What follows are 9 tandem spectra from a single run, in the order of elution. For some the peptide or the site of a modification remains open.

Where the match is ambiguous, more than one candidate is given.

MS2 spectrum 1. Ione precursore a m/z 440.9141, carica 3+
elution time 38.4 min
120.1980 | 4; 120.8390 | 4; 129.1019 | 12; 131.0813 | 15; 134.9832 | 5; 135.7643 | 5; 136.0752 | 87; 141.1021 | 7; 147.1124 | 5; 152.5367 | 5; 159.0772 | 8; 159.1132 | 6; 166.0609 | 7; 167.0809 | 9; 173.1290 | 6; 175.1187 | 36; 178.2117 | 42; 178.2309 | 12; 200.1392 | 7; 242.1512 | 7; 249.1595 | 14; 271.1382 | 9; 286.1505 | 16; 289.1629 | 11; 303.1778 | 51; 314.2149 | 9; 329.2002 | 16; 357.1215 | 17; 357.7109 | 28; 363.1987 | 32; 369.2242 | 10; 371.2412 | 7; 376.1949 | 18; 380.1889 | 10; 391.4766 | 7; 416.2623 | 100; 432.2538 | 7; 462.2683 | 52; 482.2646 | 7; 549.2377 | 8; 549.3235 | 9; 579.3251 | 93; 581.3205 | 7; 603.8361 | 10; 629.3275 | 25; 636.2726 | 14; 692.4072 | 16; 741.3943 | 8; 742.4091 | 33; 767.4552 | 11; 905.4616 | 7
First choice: KK[GG]EELYLQR
P(correct): 0.75
Other contenders: K[GG]KEELYLQR, 0.20
Positional isomers that this scan does not fully resolve.
Explained peaks for the first candidate: 175.1187 (y1), 303.1778 (y2), 416.2623 (y3), 579.3251 (y4), 692.4072 (y5), 371.2412 (b2), 629.3275 (b4), 742.4091 (b5), 286.1505 (y2-17), 363.1987 (b5-17^2), 242.1512 (int LQ), 136.0752 (Imm-Y)

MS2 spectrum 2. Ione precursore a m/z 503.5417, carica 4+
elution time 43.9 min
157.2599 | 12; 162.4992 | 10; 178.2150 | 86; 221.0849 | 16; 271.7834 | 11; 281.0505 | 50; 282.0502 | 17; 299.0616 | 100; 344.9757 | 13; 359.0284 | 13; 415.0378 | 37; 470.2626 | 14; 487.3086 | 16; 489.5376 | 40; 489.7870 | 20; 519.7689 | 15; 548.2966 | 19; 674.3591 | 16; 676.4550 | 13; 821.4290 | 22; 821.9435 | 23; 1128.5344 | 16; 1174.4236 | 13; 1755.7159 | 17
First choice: LKKPPTDEELK[GG]ETIKK
P(correct): 0.30
Other contenders: LKKPPTDEELKETIK[GG]K, 0.20; LKKPPTDEELKETIKK[GG], 0.05
Positional isomers that this scan does not fully resolve.
Explained peaks for the first candidate: 487.3086 (y7^2), 821.4290 (y13^2), 519.7689 (b9^2)

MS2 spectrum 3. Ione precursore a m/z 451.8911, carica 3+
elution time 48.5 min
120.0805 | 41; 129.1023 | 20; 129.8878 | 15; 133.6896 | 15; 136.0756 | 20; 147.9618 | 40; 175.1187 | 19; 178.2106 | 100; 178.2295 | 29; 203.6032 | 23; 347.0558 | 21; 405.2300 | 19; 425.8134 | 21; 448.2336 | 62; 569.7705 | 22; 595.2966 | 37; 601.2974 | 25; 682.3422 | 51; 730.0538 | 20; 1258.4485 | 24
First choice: K[GG]ETGAASFLC[Carbamidomethyl]R
P(correct): 0.99
Precursor error: +0.6 ppm
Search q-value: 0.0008
Residues the ladder does not order: K1-A5, L9-C10
Explained peaks: 175.1187 (y1), 448.2336 (y3), 595.2966 (y4), 682.3422 (y5), 601.2974 (b5), 120.0805 (Imm-F)

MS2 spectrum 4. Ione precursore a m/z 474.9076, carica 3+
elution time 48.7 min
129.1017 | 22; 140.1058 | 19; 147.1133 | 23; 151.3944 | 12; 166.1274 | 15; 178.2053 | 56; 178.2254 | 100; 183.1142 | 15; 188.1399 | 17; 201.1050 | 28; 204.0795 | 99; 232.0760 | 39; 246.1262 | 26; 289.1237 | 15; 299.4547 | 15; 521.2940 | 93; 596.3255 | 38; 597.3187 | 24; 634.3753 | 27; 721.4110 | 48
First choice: C[Carbamidomethyl]APMK[GG]SISSSLK
P(correct): 0.90
Precursor error: +0.2 ppm
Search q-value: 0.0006
Residues the ladder does not order: C1-A2, P3-K5, S8-L11
Explained peaks: 147.1133 (y1), 521.2940 (y5), 634.3753 (y6), 721.4110 (y7), 596.3255 (y10^2), 232.0760 (b2), 129.1017 (y1-18), 204.0795 (a2)

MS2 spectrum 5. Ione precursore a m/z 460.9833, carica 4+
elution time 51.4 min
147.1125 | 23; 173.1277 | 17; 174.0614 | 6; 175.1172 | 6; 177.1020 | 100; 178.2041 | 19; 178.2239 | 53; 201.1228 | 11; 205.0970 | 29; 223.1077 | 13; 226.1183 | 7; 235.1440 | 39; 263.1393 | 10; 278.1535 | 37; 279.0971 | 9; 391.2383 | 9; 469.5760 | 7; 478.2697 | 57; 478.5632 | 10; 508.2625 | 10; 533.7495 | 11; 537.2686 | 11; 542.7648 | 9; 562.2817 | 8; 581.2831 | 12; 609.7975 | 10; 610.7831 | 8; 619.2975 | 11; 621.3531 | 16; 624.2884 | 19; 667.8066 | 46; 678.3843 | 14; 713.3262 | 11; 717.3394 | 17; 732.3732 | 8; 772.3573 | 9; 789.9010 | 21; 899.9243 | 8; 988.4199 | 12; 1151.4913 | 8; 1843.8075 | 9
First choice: VYDERK[GG]EESISLMK
P(correct): 0.99
Precursor error: +0.2 ppm
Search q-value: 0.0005
Residues the ladder does not order: E4-E8, S9-I10
Explained peaks: 147.1125 (y1), 278.1535 (y2), 391.2383 (y3), 478.2697 (y4), 678.3843 (y6), 732.3732 (y11^2), 789.9010 (y12^2), 581.2831 (y13^3), 263.1393 (b2), 717.3394 (b11-17^2), 235.1440 (a2)

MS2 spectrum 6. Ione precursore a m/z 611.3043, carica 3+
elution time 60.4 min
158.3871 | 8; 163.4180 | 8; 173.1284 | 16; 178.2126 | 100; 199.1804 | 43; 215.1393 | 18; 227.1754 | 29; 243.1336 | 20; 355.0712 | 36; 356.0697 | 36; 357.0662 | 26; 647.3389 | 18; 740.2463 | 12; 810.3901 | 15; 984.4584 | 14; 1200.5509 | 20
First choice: LLLEYTDSSYEEK[GG]K
P(correct): 0.85
Other contenders: LLLEYTDSSYEEKK[GG], 0.05
Positional isomers that this scan does not fully resolve.
Precursor error: +1.3 ppm
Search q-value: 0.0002
Residues the ladder does not order: L3-Y5, T6-D7, E11-K14
Explained peaks for the first candidate: 647.3389 (y4), 810.3901 (y5), 984.4584 (y7), 1200.5509 (y9), 227.1754 (b2), 199.1804 (a2)

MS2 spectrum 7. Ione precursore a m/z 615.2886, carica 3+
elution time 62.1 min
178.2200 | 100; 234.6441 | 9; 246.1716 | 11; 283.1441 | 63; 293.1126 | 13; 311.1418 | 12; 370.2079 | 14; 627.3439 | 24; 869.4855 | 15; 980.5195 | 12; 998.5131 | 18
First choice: FYEDYQEK[GG]SGLHTL
P(correct): 0.90
Precursor error: +0.8 ppm
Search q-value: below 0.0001
Residues the ladder does not order: F1-Y2, E3-Q6, S9-L11, H12-L14
Explained peaks: 370.2079 (y3), 627.3439 (y6), 869.4855 (y7), 998.5131 (y8), 311.1418 (b2), 980.5195 (y8-18), 283.1441 (a2), 293.1126 (int YE)

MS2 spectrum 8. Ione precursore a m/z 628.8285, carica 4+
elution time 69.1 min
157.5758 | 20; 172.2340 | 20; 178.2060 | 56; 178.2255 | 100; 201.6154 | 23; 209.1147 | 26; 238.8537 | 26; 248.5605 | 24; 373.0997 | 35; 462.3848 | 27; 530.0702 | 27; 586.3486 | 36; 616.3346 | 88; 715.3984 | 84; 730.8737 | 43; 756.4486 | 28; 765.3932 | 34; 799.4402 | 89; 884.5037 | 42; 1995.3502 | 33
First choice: GK[GG]WKPPMIDNPSYQGIWKPR
P(correct): 0.55
Other contenders: GKWK[GG]PPMIDNPSYQGIWKPR, 0.35
Positional isomers that this scan does not fully resolve.
Explained peaks for the first candidate: 586.3486 (y4), 756.4486 (y6), 884.5037 (y7), 616.3346 (y10^2), 730.8737 (y12^2)

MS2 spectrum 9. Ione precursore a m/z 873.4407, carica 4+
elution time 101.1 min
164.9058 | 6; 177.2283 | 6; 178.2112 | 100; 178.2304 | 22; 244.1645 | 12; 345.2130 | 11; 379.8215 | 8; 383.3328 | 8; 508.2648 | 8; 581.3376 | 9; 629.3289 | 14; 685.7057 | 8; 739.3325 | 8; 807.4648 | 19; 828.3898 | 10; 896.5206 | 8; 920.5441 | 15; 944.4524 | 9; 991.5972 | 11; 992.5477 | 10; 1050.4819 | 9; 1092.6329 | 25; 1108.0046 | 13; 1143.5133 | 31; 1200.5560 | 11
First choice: MK[GG]DNDLLVTELYHDPSNDAITALSVYLTPK
P(correct): 0.90
Precursor error: -0.0 ppm
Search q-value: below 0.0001
Residues the ladder does not order: M1-L7, V8-N17, S24-L27, P29-K30
Explained peaks: 244.1645 (y2), 345.2130 (y3), 807.4648 (y7), 920.5441 (y8), 991.5972 (y9), 1092.6329 (y10), 944.4524 (b7), 1050.4819 (b17^2), 1108.0046 (b18^2), 1143.5133 (b19^2)

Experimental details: The sample material stems from Homo sapiens. Recorded for this sample: strain: HEK293T; material: cells; extract: K-ε-GG ubiquitin remnant peptide enrichment. For digestion, trypsin was used. Note that the data were acquired on Orbitrap Fusion Lumos with HCD fragmentation.